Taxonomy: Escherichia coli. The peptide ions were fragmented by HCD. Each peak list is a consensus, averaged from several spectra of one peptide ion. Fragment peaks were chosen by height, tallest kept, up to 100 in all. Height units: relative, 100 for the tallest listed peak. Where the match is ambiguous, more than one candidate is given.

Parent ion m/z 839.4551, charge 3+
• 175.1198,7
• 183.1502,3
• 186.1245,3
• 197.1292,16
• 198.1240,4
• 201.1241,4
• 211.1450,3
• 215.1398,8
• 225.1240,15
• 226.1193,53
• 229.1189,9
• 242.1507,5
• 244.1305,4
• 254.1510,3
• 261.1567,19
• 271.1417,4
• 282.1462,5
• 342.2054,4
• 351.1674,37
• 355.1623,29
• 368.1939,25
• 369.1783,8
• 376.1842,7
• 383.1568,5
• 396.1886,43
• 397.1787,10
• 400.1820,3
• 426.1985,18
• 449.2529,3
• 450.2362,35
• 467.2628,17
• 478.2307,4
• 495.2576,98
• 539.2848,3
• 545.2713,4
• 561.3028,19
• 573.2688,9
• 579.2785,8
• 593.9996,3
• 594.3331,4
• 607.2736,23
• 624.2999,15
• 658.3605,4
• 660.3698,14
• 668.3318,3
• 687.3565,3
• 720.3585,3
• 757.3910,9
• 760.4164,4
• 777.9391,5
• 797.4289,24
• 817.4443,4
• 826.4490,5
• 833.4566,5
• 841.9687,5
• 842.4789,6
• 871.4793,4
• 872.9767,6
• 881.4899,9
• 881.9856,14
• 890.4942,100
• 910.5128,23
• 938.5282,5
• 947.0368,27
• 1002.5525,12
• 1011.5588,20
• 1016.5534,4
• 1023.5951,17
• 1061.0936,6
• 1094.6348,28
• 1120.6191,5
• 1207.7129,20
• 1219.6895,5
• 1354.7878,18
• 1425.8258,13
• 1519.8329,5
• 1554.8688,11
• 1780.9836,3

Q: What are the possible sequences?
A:
1) Q[Gln->pyro-Glu]IGNVELPQEAFLAILHVGKDNK (very strong)

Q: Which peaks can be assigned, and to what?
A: y2 (261.1567); y3 (376.1842); y5 (561.3028); y6 (660.3698); y7 (797.4289); y8 (910.5128); y9 (1023.5951); y10 (1094.6348); y11 (1207.7129); y12 (1354.7878); y13 (1425.8258); y14 (1554.8688); y14(2+) (777.9391); y15(2+) (841.9687); y16(2+) (890.4942); y17(2+) (947.0368); y18(2+) (1011.5588); y19(2+) (1061.0936); b2 (225.1240); b3 (282.1462); b4 (396.1886); b5 (495.2576); b6 (624.2999); y2-NH3 (244.1305); y16-H2O(2+) (881.4899); y16-NH3(2+) (881.9856); y17-NH3(2+) (938.5282); y18-H2O(2+) (1002.5525); b5-NH3 (478.2307); b6-NH3 (607.2736); b7-NH3 (720.3585); a2 (197.1292); a3 (254.1510); a4 (368.1939); a5 (467.2628); p-H2O(3+) (833.4566); int LP-CO (183.1502); int GK (186.1245); int PQ-CO (198.1240); int VE-CO (201.1241); int LP (211.1450); int PQ (226.1193); int VE (229.1189); int GNV (271.1417); int VEL (342.2054); int PQE (355.1623); int GNVE (400.1820); int PQEA (426.1985); int PQEAF (573.2688); y15(2+) isotope (842.4789)

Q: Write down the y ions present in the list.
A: y2, y3, y5, y6, y7, y8, y9, y10, y11, y12, y13, y14, y15, y16, y17, y18 and y19.

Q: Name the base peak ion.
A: The peak at m/z 890.4942 is y16(2+): the last 16 residues (PQEAFLAILHVGKDNK), charge 2+.

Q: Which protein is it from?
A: Elongation factor 4 (lepA, P60785), residues 577 to 599.

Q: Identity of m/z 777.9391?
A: mz=777.9391; ion=y14(2+); description=the last 14 residues (EAFLAILHVGKDNK), charge 2+